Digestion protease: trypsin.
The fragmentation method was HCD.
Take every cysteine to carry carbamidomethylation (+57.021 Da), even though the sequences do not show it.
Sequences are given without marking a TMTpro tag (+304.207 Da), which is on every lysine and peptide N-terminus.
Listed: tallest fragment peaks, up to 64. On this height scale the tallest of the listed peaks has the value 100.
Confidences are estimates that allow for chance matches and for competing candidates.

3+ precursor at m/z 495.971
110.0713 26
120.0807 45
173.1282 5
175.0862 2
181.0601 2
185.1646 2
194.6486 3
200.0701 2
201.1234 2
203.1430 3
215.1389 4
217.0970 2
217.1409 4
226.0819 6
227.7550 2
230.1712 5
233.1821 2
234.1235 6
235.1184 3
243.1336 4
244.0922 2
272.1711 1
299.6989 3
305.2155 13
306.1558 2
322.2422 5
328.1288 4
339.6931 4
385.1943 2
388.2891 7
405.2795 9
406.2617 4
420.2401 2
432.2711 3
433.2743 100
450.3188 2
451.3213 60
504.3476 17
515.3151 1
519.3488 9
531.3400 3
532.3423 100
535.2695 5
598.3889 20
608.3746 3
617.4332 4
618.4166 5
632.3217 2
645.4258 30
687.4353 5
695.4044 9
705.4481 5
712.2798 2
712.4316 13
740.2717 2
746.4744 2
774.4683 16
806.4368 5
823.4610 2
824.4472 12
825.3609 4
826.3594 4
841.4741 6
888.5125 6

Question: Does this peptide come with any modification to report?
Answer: No, nothing to report.

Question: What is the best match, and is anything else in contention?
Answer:
1. QVLENFK (high)

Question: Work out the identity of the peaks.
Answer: 532.3423: b2 | 433.2743: b1 | 451.3213: y1 | 120.0807: imm. F | 645.4258: b3 | 598.3889: y2 | 504.3476: a2 | 774.4683: b4 | 305.2155: whole tag | 712.4316: y3 | 824.4472: y4-17 | 695.4044: y3-17 | 405.2795: a1 | 841.4741: y4 | 226.0819: internal EN-18 | 888.5125: b5 | 617.4332: a3 | 243.1336: internal LE | 215.1389: internal LE-28 | 299.6989: y2^2 | 823.4610: y4-18 | 746.4744: a4 | 244.0922: internal EN | 515.3151: b2-17

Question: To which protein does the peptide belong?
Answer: Protein Njmu-R1 (C17orf75, Q9HAS0), residues 317 to 323.

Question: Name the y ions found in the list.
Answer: y1, y2, y3 and y4.

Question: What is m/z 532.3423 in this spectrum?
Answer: The peak at m/z 532.3423 is the ion b2, which here means the first 2 residues (QV), charge 1+.

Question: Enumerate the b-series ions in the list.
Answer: b1, b2, b3, b4 and b5.